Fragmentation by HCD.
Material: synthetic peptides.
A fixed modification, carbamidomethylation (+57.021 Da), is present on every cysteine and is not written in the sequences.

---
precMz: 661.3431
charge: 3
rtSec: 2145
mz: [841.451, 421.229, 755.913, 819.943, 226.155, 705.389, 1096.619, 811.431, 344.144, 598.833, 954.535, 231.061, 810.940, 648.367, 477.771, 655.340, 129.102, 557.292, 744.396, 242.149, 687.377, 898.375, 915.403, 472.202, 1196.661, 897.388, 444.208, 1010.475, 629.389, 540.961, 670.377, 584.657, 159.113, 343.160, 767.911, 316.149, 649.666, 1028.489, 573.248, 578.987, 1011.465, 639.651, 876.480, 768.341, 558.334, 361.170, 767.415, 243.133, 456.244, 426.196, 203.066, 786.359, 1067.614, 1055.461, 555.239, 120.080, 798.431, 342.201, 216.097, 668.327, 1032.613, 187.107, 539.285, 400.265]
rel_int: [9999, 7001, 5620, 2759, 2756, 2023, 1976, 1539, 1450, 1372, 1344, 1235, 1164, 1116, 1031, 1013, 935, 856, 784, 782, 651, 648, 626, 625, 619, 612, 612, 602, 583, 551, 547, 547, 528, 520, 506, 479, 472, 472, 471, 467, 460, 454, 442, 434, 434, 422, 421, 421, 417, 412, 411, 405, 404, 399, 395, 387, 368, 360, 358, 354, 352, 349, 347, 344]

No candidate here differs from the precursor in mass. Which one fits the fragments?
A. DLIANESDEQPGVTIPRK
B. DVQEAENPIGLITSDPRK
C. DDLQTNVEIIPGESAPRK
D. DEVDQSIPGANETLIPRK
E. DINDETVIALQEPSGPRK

DDLQTNVEIIPGESAPRK, labeled C.

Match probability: 99%
Matched peaks: 129.102 y1-18 | 203.066 a2 | 216.097 internal TN | 231.061 b2 | 242.149 internal LQ | 243.133 internal EI | 316.149 a3 | 342.201 internal VEI | 343.160 internal NVE | 344.144 b3 | 400.265 y3 | 421.229 y8(2+) | 444.208 a4 | 456.244 internal NVEI | 472.202 b4 | 477.771 y9(2+) | 555.239 b5-18 | 558.334 y5 | 573.248 b5 | 584.657 y16(3+) | 598.833 y11(2+) | 648.367 y12(2+) | 655.340 precursor-18(3+) | 687.377 y6 | 705.389 y13(2+) | 744.396 y7 | 755.913 y14(2+) | 786.359 b7 | 810.940 y15-18(2+) | 811.431 y15-17(2+) | 819.943 y15(2+) | 841.451 y8 | 876.480 y16(2+) | 897.388 b8-18 | 898.375 b8-17 | 915.403 b8 | 954.535 y9 | 1010.475 b9-18 | 1011.465 b9-17 | 1028.489 b9 | 1067.614 y10 | 1196.661 y11